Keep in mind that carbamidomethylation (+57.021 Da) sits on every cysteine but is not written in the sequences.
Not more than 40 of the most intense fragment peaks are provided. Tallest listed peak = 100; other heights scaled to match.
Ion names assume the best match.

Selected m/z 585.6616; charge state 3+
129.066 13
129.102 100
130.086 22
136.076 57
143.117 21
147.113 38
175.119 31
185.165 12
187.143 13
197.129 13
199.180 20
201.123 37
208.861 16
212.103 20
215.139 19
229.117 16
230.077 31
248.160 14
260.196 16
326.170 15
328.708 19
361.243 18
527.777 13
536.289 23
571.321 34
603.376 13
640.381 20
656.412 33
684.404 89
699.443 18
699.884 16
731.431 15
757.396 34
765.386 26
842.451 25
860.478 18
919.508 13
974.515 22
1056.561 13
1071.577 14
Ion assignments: y1 147.113; y2 260.196; y3 361.243; y5 603.376; y6 731.431; y7 860.478; y8 974.515; y9 1071.577; y9 2+ 536.289; y14 2+ 842.451; b5 571.321; b6 684.404; y1-H2O 129.102; y1-NH3 130.086; y9-NH3 2+ 527.777; a6 656.412
Ranking:
1) ALRETLPNEQELTIK	very strong
Formula: C76H131N21O26
Precursor error: +3.2 ppm
Intensity explained: 49%
Bonds covered: 10 of 14
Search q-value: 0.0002
Residues the ladder does not order: L2-T5, E11-L12

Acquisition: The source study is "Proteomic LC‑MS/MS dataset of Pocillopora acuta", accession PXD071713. Sample source (organism): Pocillopora acuta. Conditions of this sample: material: whole larvae (pool of 10); time: stage 4 settler. Digest: trypsin. Acquisition details: instrument Q Exactive HF, fragmentation HCD.